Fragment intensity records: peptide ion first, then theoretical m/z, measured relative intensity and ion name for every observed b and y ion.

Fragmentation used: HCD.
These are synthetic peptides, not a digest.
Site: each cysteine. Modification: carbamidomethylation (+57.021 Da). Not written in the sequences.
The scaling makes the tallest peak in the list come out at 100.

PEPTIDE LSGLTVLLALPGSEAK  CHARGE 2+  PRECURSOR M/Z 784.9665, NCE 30
147.113   14 y1+
201.123   24 b2+
258.145   18 b3+
371.229   10 b4+
472.277   9 b5+
571.345   18 b6+
588.299   100 y6+
684.429   9 b7+
701.383   36 y7+
772.420   49 y8+
885.504   56 y9+
998.588   53 y10+
1097.656   18 y11+
1198.704   34 y12+

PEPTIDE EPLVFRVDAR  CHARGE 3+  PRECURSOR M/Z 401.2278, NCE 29
175.119   8 y1+
181.095   23 y3++
246.156   100 y2+
308.680   9 y5++
361.183   3 y3+
382.214   92 y6++
421.250   1 b7++
431.748   58 y7++
460.251   6 y4+
488.290   42 y8++
536.817   3 y9++

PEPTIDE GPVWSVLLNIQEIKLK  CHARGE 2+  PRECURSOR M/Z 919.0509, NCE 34
147.113   29 y1+
155.081   99 b2+
254.150   73 b3+
260.197   39 y2+
388.292   53 y3+
440.229   40 b4+
501.376   36 y4+
758.477   28 y6+
871.561   22 y7+
985.604   81 y8+
1098.688   100 y9+
1211.772   82 y10+
1310.841   47 y11+
1397.873   83 y12+
1583.952   28 y13+

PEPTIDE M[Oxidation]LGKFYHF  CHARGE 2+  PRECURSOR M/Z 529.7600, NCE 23
166.086   23 y1+
261.127   23 b2+
303.145   13 y2+
447.221   100 b7++
613.277   9 y4+
756.375   11 b6+
798.393   47 y6+
893.434   11 b7+
911.477   5 y7+

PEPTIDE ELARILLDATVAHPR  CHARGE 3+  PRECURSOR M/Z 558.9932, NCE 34
175.119   11 y1+
205.119   12 y3++
235.640   1 b4++
240.638   12 y4++
243.134   4 b2+
272.172   40 y2+
290.172   13 y5++
292.182   2 b5++
314.171   1 b3+
340.696   12 y6++
348.724   3 b6++
376.214   9 y7++
405.266   1 b7++
409.231   37 y3+
433.728   3 y8++
462.779   5 b8++
470.272   5 b4+
480.268   100 y4+
490.270   2 y9++
498.298   4 b9++
548.822   4 b10++
579.336   50 y5+
583.356   9 b5+
680.384   30 y6+
696.440   18 b6+
702.404   1 b13++
716.923   13 y13++
751.421   12 y7+
773.465   3 y14++
809.524   8 b7+
866.448   15 y8+
924.551   30 b8+
979.532   3 y9+
995.588   14 b9+
1096.636   10 b10+
1195.704   2 b11+
1266.742   3 b12+

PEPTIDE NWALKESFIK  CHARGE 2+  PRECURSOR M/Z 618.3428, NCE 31
147.113   32 y1+
260.197   12 y2+
301.130   54 b2+
372.167   44 b3+
376.221   1 y6++
407.265   4 y3+
432.763   3 y7++
468.282   12 y8++
485.251   7 b4+
494.297   15 y4+
561.321   27 y9++
623.340   21 y5+
742.388   5 b6+
751.435   34 y6+
829.420   5 b7+
864.519   50 y7+
935.556   100 y8+
976.489   12 b8+
1089.573   6 b9+
1121.635   1 y9+

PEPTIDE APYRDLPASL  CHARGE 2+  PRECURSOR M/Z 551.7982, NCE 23
132.102   18 y1+
169.097   7 b2+
219.134   89 y2+
290.171   1 y3+
332.160   1 b3+
358.690   4 b6++
387.224   40 y4+
407.216   21 b7++
442.735   32 b8++
486.251   63 b9++
488.262   2 b4+
500.308   2 y5+
516.280   16 y9++
603.289   3 b5+
716.373   61 b6+
771.436   2 y7+
813.425   2 b7+
884.462   100 b8+
934.499   6 y8+
971.495   26 b9+
1031.552   2 y9+

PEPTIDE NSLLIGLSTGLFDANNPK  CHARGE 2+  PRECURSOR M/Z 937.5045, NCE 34
147.113   3 y1+
202.082   24 b2+
244.166   18 y2+
315.166   100 b3+
358.208   10 y3+
428.250   35 b4+
472.251   12 y4+
541.334   3 b5+
543.289   26 y5+
598.356   7 b6+
658.315   13 y6+
805.384   17 y7+
918.468   5 y8+
975.489   19 y9+
1076.537   21 y10+
1163.569   28 y11+
1276.653   7 y12+
1333.675   33 y13+
1446.759   11 y14+
1559.843   3 y15+

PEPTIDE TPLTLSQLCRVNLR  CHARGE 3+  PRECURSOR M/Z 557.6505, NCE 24
175.119   1 y1+
199.108   17 b2+
312.192   13 b3+
409.227   2 y6++
413.239   8 b4+
465.769   1 y7++
526.324   2 b5+
529.798   5 y8++
573.314   32 y9++
613.356   1 b6+
629.856   51 y10++
635.353   1 b11++
680.380   100 y11++
736.922   86 y12++
741.414   1 b7+
785.448   16 y13++

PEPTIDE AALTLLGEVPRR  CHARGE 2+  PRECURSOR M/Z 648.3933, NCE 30
143.081   9 b2+
175.119   65 y1+
256.166   22 b3+
357.206   54 y6++
357.213   54 b4+
413.748   11 y7++
428.273   31 y3+
470.290   55 y8++
470.297   55 b5+
520.814   42 y9++
527.341   58 y4+
577.356   42 y10++
583.381   14 b6+
612.875   11 y11++
656.384   19 y5+
713.405   100 y6+
826.489   60 y7+
868.514   4 b9+
939.573   22 y8+
1040.621   19 y9+
1121.668   31 b11+

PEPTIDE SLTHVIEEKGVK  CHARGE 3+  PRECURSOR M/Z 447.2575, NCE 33
147.113   33 y1+
201.123   33 b2+
216.152   3 y4++
246.181   5 y2+
269.653   2 b5++
280.674   9 y5++
302.171   3 b3+
303.203   26 y3+
401.737   6 y7++
431.298   15 y4+
439.230   17 b4+
451.271   16 y8++
519.285   1 b9++
519.801   55 y9++
538.298   21 b5+
547.796   3 b10++
560.340   13 y5+
570.325   100 y10++
597.330   3 b11++
626.867   11 y11++
651.382   6 b6+
689.383   26 y6+
780.425   5 b7+
802.467   35 y7+
901.535   34 y8+
909.468   3 b8+